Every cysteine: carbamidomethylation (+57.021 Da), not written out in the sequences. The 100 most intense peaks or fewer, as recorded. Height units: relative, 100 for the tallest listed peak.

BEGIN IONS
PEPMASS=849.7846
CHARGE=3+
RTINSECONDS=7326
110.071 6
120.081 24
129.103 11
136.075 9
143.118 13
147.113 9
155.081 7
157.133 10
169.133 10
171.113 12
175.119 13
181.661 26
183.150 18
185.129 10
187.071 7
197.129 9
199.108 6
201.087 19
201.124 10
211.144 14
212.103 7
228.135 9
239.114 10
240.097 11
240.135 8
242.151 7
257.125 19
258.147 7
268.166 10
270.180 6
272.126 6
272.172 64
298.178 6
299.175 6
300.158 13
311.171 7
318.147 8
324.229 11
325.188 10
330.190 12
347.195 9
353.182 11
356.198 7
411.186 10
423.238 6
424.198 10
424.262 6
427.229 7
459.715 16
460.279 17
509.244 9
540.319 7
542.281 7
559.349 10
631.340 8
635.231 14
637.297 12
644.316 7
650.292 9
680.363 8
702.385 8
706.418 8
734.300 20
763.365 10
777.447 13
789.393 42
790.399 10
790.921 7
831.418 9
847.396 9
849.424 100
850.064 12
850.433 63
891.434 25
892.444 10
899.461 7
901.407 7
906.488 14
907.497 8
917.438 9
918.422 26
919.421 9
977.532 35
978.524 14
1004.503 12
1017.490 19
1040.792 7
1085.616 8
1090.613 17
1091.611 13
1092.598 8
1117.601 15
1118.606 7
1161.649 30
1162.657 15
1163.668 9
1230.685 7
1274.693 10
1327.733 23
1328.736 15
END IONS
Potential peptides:
#1 VCNNM[+15.9949]VLAVQQIAIAEAFVLAEK, 0.99
Modifications: oxidation on M5
Precursor error: +3.3 ppm
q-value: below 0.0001
Protein match: Probable 3-hydroxyisobutyrate dehydrogenase (mmsB, P9WNY5)
Location: 169-191
Taxon: Mycobacterium tuberculosis
Matched peaks: y9 = 977.532; y11 = 1161.649; b8 = 918.422; imm(F) = 120.081; b6 = 734.300; b9 = 1017.490; y10 = 1090.613; y4 = 460.279; y11 13C = 1162.657; b5 = 635.231; y8 = 906.488; y10 13C = 1091.611; y7 = 777.447; y1-H2O = 129.103; y5 = 559.349; b7 = 847.396; b8 13C = 919.421; y3 = 347.195; y1 = 147.113; y11 13C2 = 1163.668; y6 = 706.418; y8 13C = 907.497; b8-NH3 = 901.407; internal AVQQ = 427.229; y2-H2O = 258.147; internal AEA = 272.126; internal AVQ = 299.175

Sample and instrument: In terms of species, the sample is from Mycobacterium tuberculosis H37Rv. Digestion: trypsin. Acquisition instrument: Orbitrap Eclipse.